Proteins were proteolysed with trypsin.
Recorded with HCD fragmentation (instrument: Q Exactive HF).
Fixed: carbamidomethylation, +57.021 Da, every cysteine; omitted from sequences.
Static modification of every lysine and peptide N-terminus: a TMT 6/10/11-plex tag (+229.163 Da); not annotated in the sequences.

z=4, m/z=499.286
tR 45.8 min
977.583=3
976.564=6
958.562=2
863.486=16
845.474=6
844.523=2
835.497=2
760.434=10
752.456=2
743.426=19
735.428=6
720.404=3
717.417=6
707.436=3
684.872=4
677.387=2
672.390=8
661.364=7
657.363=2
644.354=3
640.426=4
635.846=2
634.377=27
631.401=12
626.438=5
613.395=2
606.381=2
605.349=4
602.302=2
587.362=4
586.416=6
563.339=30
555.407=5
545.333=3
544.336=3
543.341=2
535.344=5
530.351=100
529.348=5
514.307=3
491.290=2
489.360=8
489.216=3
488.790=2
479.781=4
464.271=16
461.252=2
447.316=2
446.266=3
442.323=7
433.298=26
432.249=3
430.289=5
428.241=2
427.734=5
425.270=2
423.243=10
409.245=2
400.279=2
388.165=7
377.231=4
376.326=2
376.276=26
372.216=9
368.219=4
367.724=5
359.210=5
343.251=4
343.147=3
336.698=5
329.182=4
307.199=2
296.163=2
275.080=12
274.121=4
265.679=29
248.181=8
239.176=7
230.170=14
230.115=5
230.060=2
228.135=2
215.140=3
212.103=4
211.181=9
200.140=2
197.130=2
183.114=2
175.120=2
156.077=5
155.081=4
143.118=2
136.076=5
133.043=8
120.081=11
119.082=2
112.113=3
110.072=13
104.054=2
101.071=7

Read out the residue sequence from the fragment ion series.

The precursor ion (m/z 499.286, charge 4+) has a neutral mass of 1993.115 Da.

Beginning at water plus a proton (19.018), read the y ions from the C-terminus:
y1 376.276: +357.258 = K(+229.16)
y2 433.298: +57.022 = G
y3 530.351: +97.053 = P
y4 631.401: +101.050 = T
Final y -> MH+: 1362.72 = a gap (residues unknown)

b-ion series, N-terminus onward, starting at 1.007 (a proton):
b2 464.271: +463.264 = a gap that fits A + Y, or F + S, or H + P, after taking off the terminal +229.16 (order open)
b3 563.339: +99.068 = V
b4 634.377: +71.038 = A
b5 735.428: +101.051 = T
b6 863.486: +128.058 = Q
b7 976.564: +113.078 = L/I

Joining the ladders at b 976.564 and y 631.401: 387.16 = a gap (residues unknown)

The steps fix (463.264 Da)VATQL(387.16 Da)TPGK, where a mass stands for residues that they leave open. I and L are not distinguished.

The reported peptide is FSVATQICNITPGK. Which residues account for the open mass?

- [TMT6plex]-FS: calculated 463.263, observed 463.264
- C[Carbamidomethyl]NI: calculated 387.158, observed 387.16
Peptide mass: 1993.107 Da (calculated).

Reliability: 99%
Labelled peaks: 376.28 is y1; 433.30 is y2; 530.35 is y3; 265.68 is y3++; 631.40 is y4; 464.27 is b2; 563.34 is b3; 634.38 is b4; 735.43 is b5; 863.49 is b6; 976.56 is b7; 307.20 is y4-H2O++; 545.33 is b3-H2O; 717.42 is b5-H2O; 845.47 is b6-H2O; 958.56 is b7-H2O; 535.34 is a3; 606.38 is a4; 155.08 is int(PG); 197.13 is int(IT-H2O); 200.14 is int(NI-CO); 212.10 is int(TQ-H2O); 215.14 is int(IT); 228.14 is int(NI); 230.12 is int(TQ); 274.12 is int(IC); 275.08 is int(CN); 329.18 is int(NIT); 388.17 is int(ICN); 489.22 is int(CNIT); 101.07 is immonium Q; 120.08 is immonium F; 133.04 is immonium C(cam); 230.17 is intact tag